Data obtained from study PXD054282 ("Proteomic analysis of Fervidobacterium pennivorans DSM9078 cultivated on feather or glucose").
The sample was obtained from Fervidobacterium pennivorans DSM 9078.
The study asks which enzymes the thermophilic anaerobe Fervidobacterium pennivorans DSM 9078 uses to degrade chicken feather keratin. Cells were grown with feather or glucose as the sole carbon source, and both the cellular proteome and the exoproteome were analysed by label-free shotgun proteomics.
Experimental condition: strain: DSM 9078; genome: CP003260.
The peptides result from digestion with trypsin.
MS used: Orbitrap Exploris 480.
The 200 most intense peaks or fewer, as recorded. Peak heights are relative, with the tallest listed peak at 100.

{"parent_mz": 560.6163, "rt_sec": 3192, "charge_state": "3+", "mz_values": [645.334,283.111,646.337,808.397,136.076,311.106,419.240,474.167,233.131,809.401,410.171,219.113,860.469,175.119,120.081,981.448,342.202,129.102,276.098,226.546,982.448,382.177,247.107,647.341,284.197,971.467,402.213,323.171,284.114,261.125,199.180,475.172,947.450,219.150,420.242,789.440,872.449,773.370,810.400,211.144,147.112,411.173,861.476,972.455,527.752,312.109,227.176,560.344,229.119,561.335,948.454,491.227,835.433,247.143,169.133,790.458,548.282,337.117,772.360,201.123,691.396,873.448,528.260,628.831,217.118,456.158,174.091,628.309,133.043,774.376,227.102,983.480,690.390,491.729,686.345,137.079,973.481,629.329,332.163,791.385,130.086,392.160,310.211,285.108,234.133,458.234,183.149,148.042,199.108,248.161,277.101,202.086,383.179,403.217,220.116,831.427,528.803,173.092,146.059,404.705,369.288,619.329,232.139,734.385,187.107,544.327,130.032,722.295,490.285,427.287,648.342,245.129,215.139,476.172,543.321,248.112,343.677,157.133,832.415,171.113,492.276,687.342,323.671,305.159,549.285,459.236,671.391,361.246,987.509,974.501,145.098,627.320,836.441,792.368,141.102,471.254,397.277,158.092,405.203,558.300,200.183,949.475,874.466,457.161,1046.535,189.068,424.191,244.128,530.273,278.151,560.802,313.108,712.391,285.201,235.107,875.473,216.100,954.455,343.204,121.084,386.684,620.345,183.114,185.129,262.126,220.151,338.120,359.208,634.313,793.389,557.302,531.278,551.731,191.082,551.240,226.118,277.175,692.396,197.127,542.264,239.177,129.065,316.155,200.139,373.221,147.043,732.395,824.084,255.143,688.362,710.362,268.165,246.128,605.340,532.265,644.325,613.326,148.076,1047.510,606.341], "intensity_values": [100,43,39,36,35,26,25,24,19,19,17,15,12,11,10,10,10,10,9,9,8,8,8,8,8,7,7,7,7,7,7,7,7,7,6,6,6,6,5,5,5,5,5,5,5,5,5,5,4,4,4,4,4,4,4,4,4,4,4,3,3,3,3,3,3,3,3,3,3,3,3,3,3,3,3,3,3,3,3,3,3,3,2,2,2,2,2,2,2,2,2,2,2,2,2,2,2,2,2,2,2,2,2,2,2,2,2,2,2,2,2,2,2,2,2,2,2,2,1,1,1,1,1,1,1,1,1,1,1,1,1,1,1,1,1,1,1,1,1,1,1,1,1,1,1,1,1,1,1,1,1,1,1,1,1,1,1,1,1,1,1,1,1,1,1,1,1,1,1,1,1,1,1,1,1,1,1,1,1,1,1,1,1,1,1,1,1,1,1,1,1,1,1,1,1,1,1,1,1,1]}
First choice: YPYPLVPKEDAEMK
Reliability: 0.90
Mods: none
Chemical formula: C78H118N16O23S
Mass error: -0.3 ppm
Explained intensity: 12%
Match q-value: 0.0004
From protein: Cysteine--tRNA ligase (cysS, H9UAR3)
Measured neutral mass: 1678.827 Da
Fragment ions:
* 129.102 = y1-18
* 130.086 = y1-17
* 136.076 = imm. Y
* 137.079 = imm. Y M+1
* 147.112 = y1
* 233.131 = a2
* 234.133 = a2 M+1
* 261.125 = b2
* 262.126 = b2 M+1
* 278.151 = y2
* 424.191 = b3
* 471.254 = b8-17^2
* 628.831 = y11^2
* 629.329 = y11^2 M+1
* 710.362 = y12^2
* 722.295 = y6
* 947.450 = y8
* 948.454 = y8 M+1
Likely also present: M(ox)YYPEPFR, 2+, precursor 559.75. Ions: y1 175.119, b2 311.106, y3 419.240, b3 474.167, y4 548.282, y5 645.334, y6 808.397, y7 971.467